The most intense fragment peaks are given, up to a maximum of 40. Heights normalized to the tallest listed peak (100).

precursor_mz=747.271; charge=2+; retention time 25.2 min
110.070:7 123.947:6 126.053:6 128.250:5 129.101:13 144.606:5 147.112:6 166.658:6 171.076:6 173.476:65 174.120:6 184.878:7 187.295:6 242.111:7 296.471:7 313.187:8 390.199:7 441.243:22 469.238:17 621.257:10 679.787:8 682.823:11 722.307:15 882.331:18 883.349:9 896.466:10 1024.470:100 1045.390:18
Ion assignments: y1-H2O 129.101; y1 147.112; y3 390.199; y5 621.257; y6 722.307; y7 882.331; y8 1045.390
Best match: GDEM[+15.9949]YC[+57.0215]TAC[+57.0215]NEK
Match probability: 99%
Theoretical neutral mass: 1492.5269 Da | Share of listed intensity explained: 21% | Bonds covered: 6 of 11 | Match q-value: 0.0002 | Protein match: Four and a half LIM domains protein 1 (H4Q32_020840, A0ABQ8M1P4) | Position in protein: 146-157 | Species: Labeo rohita | Neutral mass: 1492.527 Da

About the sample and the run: Biological source: Labeo rohita. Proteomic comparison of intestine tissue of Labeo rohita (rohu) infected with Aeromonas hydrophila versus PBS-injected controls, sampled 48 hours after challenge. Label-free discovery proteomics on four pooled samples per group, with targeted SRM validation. Digest: trypsin. The fragmentation method was HCD, and the measurements were made on Orbitrap Fusion.